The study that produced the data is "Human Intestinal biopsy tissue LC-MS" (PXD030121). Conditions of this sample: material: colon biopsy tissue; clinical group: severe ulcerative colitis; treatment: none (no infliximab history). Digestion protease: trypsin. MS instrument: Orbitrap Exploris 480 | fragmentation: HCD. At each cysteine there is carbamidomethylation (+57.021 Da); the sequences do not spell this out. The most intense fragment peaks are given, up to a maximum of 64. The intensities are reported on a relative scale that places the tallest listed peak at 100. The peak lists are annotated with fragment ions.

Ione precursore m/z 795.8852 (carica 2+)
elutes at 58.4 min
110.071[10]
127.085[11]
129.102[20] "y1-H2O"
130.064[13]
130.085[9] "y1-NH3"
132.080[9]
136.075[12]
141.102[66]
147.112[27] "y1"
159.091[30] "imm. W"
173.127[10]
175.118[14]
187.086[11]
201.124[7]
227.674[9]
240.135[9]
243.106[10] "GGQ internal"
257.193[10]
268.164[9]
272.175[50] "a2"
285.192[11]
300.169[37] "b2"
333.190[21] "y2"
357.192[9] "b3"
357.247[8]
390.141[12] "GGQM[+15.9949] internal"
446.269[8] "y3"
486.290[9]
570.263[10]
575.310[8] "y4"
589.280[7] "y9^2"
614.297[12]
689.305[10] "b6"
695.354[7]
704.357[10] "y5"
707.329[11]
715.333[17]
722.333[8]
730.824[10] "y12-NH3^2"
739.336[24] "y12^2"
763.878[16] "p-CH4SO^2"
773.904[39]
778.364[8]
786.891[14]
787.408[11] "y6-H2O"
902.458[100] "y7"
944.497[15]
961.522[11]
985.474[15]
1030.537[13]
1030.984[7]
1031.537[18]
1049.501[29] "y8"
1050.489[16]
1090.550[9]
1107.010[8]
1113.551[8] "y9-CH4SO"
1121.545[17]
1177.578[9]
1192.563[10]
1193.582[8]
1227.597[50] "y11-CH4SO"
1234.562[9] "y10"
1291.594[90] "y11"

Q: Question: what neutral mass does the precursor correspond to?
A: Evaluating 2 × (m/z − 1.00728) gives 1589.756 Da.

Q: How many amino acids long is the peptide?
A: A total of 13 residues.

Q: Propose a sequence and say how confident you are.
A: LWGGQM[+15.9949]PTEELWK [confident, 99%]